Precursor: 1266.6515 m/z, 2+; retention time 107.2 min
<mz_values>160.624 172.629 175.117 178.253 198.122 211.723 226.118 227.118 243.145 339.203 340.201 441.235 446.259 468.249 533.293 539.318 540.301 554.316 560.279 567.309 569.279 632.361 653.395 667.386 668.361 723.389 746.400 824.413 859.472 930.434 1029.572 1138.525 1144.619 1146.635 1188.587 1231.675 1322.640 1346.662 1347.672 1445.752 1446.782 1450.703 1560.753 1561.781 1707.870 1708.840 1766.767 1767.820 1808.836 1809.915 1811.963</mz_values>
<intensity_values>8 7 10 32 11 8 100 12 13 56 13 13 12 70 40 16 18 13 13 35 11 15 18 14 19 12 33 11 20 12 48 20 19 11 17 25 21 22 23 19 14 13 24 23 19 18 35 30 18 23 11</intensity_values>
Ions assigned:
175.12 y1
540.30 b5
560.28 y5
653.40 b6
1138.53 y10
1322.64 y12
1450.70 y13
1560.75 y14-18
Suggested sequence: VPETLLITSQQALSEFSQAANER
Est. probability: 90%
Modifications: none; Molecular formula: C109H178N30O39; Theoretical neutral mass: 2531.2867 Da; Share of listed intensity explained: 12%; Bonds covered: 7 of 22; Measured neutral mass: 2531.288 Da; Order not shown by the fragments: V1-L5, I7-Q10, A12-L13, S14-Q18, A19-E22

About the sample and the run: Recorded for this sample: organism: Saccharomyces cerevisiae. Protein cleavage by trypsin. Fragmentation method: HCD.